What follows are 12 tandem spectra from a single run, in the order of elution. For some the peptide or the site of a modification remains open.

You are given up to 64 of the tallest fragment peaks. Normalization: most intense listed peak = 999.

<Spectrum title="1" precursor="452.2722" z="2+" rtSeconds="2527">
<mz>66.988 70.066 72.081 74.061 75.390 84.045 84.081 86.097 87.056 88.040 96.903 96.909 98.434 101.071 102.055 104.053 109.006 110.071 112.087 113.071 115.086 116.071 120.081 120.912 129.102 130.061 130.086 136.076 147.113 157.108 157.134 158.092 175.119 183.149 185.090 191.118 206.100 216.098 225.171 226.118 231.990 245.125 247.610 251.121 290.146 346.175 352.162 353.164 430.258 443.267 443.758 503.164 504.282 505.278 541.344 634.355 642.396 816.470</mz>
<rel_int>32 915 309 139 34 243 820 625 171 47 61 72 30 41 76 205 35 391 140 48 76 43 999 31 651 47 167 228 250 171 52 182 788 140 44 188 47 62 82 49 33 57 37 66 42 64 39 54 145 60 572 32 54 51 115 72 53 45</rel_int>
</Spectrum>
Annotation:
ion	m/z
y1 +R	175.119
y6	634.355
b5	541.344
b6 +T	642.396
y1-H2O	157.108
y1-NH3	158.092
y2-NH3	245.125
y3-NH3	346.175
precursor-H2O++	443.267
precursor-NH3++	443.758
imm T	74.061
imm L/I	86.097
imm R-NH3	112.087
Ranking:
#1 RITGLTSR - fair

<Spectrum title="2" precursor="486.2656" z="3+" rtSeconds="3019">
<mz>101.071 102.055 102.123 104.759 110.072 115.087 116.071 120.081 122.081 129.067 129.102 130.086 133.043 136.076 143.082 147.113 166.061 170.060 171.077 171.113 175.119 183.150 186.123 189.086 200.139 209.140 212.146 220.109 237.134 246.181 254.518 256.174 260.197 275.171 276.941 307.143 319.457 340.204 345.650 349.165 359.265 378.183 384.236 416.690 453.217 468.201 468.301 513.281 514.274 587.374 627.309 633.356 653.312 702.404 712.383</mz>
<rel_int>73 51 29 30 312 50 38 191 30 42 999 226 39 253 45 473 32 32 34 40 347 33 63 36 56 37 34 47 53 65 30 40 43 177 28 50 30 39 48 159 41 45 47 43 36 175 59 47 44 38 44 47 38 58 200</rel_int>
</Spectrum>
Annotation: none
Ranking: not identified

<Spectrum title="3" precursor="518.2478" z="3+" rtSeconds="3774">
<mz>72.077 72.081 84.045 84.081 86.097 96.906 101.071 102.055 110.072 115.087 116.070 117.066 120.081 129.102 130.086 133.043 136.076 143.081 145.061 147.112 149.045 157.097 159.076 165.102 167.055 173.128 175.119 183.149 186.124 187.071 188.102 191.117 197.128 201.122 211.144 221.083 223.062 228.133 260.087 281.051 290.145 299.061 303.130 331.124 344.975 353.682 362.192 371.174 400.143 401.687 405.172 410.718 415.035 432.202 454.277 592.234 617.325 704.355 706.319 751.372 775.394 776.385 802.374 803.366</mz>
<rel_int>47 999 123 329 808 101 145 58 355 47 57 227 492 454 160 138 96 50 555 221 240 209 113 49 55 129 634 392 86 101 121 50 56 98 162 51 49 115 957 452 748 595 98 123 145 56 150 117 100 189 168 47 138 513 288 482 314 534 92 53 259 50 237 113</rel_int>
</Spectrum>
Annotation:
ion	m/z
y1 +R	175.119
y3 +PC[Carbamidomethyl]	432.202
y4 +C[Carbamidomethyl]	592.234
y6 +PL	802.374
y6++	401.687
b7	751.372
int. PLC[Carbamidomethyl]	371.174
imm E-H2O	84.045
imm K-NH3	84.081
imm L/I	86.097
imm E	102.055
imm H	110.072
imm C(cam)	133.043
Ranking:
#1 HKDELGAPLC[Carbamidomethyl]PC[Carbamidomethyl]R - tentative

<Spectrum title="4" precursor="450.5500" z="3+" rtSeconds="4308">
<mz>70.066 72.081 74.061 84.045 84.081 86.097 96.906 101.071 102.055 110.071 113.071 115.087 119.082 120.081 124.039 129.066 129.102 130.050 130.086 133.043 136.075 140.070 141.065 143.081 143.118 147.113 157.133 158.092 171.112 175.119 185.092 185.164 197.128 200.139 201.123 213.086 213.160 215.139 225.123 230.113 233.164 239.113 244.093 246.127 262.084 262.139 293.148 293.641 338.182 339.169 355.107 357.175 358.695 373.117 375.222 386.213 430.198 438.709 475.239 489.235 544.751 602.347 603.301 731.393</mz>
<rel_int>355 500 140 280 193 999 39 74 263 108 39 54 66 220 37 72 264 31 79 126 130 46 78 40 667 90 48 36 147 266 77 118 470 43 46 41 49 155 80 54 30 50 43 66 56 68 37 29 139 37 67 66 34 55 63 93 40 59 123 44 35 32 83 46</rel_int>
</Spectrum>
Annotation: none
Ranking: none found

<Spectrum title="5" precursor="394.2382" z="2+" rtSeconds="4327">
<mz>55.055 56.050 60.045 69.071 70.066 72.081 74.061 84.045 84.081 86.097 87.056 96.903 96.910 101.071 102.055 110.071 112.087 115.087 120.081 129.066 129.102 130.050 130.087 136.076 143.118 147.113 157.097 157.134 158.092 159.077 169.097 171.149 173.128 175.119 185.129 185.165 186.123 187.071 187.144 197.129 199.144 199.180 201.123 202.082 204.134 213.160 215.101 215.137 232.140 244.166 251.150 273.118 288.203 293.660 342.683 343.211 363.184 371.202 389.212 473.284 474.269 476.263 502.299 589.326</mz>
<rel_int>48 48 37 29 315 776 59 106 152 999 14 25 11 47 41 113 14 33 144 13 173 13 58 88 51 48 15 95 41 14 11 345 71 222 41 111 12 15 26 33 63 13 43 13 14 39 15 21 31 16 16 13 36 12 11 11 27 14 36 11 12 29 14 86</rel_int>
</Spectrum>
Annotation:
ion	m/z
y1 +R	175.119
y3 +VD	389.212
y4 +L	502.299
y5 +S	589.326
b2 +VV	199.144
y1-NH3	158.092
y2-NH3	273.118
y3-H2O	371.202
a2	171.149
int. SL-CO	173.128
int. LV-CO	185.165
int. SL	201.123
int. LV	213.160
int. VD	215.101
imm S	60.045
imm V	72.081
imm L/I	86.097
imm R-NH3	112.087
Ranking:
#1 VVSLVDR - tentative

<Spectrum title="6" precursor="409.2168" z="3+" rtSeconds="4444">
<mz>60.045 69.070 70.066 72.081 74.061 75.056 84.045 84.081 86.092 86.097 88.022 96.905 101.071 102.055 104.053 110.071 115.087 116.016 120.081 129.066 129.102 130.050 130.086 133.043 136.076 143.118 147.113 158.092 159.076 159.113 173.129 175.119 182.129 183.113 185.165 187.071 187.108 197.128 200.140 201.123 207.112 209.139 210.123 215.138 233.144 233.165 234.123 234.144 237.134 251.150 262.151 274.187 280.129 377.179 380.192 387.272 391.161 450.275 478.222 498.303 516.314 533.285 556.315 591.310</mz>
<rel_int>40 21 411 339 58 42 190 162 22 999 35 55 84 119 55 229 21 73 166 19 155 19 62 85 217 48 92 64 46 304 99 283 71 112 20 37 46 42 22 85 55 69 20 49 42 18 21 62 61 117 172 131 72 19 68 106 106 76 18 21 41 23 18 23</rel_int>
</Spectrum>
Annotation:
ion	m/z
y1 +R	175.119
y2 +V	274.187
y3 +I	387.272
y4 +E	516.314
b2 +LH	251.150
b3 +E	380.192
y1-NH3	158.092
y4-H2O	498.303
imm V	72.081
imm E-H2O	84.045
imm L/I	86.097
imm E	102.055
imm H	110.071
imm C(cam)	133.043
Ranking:
#1 LHEIGC[Carbamidomethyl]EIVR - good

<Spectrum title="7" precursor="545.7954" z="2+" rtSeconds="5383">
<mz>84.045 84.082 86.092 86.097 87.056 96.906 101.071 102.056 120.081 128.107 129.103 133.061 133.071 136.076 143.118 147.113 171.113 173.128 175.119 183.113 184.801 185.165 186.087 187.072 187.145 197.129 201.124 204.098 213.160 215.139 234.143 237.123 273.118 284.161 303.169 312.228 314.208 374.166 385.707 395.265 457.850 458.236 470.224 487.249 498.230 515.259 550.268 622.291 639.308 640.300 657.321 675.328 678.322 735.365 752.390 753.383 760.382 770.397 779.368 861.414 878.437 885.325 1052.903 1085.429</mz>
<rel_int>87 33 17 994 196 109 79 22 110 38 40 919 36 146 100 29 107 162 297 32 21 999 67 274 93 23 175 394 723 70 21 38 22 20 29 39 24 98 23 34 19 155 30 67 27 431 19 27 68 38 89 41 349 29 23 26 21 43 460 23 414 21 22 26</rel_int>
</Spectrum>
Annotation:
ion	m/z
y1 +R	175.119
y4 +PAD	458.236
y5 +G	515.259
y6 +Y	678.322
y7 +T	779.368
y8 +V	878.437
b2 +LV	213.160
b3 +V	312.228
y2-NH3	273.118
y5-NH3	498.230
y8-NH3	861.414
b4-H2O	395.265
a2	185.165
int. VT-CO	173.128
int. VT-H2O	183.113
int. AD	187.072
int. VT	201.124
imm L/I	86.097
imm Y	136.076
Ranking:
#1 LVVTYGPADR - good

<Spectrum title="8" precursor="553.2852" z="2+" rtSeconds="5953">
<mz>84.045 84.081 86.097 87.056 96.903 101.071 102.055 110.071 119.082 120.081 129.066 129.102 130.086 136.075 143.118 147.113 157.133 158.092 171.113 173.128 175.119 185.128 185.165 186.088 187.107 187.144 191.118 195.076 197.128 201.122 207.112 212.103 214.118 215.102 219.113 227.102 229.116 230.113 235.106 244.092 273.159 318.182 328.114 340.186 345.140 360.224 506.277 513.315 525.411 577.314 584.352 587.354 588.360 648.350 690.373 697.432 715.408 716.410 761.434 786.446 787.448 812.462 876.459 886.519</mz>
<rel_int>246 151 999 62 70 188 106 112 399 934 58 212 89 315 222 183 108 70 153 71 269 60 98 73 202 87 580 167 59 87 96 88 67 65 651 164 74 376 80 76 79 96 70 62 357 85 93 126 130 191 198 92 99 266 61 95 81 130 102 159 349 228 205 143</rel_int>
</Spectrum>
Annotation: none
Ranking: no confident match
Several fragments fit a peptide of similar m/z: FAVAQNLNVK [z=2] - y1 147.113, b2 219.113, b3 318.182, y3 360.224, y5 587.354, y6 715.408, y7 786.446

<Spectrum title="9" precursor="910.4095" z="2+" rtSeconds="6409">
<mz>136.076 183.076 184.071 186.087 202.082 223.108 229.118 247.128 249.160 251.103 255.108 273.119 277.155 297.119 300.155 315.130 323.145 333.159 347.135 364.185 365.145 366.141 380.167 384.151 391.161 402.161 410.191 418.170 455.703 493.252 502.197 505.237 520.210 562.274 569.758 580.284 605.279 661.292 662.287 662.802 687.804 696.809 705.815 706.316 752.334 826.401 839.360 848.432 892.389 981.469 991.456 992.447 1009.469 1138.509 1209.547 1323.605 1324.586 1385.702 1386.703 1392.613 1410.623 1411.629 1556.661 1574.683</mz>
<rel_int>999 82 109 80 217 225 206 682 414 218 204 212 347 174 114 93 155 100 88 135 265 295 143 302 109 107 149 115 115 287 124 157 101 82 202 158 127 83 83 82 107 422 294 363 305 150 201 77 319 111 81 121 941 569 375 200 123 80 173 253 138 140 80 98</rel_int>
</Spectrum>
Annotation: none
Ranking: not identified

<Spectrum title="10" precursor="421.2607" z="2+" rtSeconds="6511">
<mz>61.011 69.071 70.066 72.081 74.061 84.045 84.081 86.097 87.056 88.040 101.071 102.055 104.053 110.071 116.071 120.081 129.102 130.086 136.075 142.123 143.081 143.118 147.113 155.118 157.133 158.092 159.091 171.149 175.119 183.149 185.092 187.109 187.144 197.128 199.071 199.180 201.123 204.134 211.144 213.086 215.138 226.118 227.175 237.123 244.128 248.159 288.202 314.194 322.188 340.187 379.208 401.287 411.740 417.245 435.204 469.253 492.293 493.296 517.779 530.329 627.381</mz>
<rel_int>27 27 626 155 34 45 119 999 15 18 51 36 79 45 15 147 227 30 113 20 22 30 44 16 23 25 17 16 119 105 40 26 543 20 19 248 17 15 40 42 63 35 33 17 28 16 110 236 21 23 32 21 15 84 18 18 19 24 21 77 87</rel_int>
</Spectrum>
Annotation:
ion	m/z
y1 +R	175.119
y2 +I	288.202
y3 +E	417.245
y4 +L	530.329
y5 +P	627.381
y5++	314.194
b2 +TI	215.138
y1-NH3	158.092
b2-H2O	197.128
a1	74.061
a2	187.144
int. IP-CO	183.149
int. IP	211.144
int. PLE	340.187
imm P	70.066
imm E-H2O	84.045
imm L/I	86.097
imm E	102.055
Ranking:
#1 TIPLEIR - fair
#2 LTPLELR - speculative
The fragments do not clearly separate these candidates.

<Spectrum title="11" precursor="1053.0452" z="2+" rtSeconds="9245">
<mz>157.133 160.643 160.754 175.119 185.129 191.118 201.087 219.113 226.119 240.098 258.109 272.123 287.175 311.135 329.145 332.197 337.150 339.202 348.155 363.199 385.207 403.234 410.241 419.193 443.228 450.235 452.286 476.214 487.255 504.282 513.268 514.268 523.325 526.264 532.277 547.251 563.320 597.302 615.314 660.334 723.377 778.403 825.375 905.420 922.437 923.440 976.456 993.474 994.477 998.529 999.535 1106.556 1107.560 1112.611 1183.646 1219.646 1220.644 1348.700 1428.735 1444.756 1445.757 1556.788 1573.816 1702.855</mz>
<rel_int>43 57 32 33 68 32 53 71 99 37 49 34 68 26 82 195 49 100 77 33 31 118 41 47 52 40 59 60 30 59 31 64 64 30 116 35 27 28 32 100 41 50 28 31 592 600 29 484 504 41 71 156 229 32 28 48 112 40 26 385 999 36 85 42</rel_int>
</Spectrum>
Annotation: none
Ranking: unidentified

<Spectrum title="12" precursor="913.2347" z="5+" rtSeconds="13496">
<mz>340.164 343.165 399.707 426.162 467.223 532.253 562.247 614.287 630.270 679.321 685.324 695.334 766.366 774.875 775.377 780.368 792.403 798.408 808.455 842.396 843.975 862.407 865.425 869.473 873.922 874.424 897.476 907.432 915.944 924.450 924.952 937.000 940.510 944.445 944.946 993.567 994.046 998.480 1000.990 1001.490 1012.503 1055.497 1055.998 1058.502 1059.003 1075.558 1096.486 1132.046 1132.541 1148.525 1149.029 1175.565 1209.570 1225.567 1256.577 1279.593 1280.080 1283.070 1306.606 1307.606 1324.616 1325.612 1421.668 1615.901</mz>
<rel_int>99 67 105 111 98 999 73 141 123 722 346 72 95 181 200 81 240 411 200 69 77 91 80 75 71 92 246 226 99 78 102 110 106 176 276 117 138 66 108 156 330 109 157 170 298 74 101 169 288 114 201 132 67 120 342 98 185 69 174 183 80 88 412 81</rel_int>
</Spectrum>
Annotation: none
Ranking: no reliable match

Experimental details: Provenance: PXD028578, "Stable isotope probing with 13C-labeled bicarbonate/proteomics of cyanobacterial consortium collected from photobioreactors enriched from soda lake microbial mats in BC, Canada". Sample conditions: organism: cyanobacterial consortium (Candidatus Phormidium alkaliphilum with heterotrophic bacteria); material: cell pellet; treatment: 13C-bicarbonate (2% 13C); setting: stirred photobioreactor, 16:8 h light:dark. The peptides come from proteins digested with trypsin. These are HCD spectra acquired on Q Exactive.